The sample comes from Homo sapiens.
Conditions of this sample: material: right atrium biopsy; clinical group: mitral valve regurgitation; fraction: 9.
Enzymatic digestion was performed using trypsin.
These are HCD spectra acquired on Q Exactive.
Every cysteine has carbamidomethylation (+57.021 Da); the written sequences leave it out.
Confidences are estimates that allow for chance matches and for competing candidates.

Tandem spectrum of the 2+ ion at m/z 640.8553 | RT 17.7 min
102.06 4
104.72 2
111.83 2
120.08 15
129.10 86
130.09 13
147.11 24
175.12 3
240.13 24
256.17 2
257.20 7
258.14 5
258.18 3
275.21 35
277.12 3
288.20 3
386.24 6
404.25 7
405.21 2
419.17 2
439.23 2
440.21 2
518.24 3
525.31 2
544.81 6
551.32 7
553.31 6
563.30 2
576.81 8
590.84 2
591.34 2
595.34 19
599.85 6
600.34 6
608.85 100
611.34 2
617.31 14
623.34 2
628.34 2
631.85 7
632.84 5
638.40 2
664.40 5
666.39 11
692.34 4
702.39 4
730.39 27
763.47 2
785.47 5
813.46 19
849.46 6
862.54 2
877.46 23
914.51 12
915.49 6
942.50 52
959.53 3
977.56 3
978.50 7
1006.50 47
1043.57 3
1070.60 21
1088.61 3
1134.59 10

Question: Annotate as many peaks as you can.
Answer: 102.06: imm E, 120.08: imm F, 129.10: y1-H2O, 130.09: y1-NH3, 147.11: y1, 257.20: y2-H2O, 258.18: y2-NH3, 275.21: y2, 386.24: y3-H2O, 404.25: y3, 405.21: internal FEK, 419.17: b3, 439.23: b7²⁺, 518.24: b4, 551.32: y4, 553.31: b5-CH4SO, 608.85: parent-CH4SO²⁺, 617.31: b5, 631.85: parent-H2O²⁺, 664.40: y5, 666.39: b6-CH4SO, 702.39: a6, 730.39: b6, 763.47: y6, 813.46: b7-CH4SO, 849.46: a7, 862.54: y7, 877.46: b7, 942.50: b8-CH4SO, 977.56: y8, 978.50: a8, 1006.50: b8, 1070.60: b9-CH4SO, 1134.59: b9

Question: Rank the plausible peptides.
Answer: M[Oxidation]RDVVLFEKK, 0.99

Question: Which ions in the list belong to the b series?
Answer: b3, b4, b5, b6, b7, b8 and b9.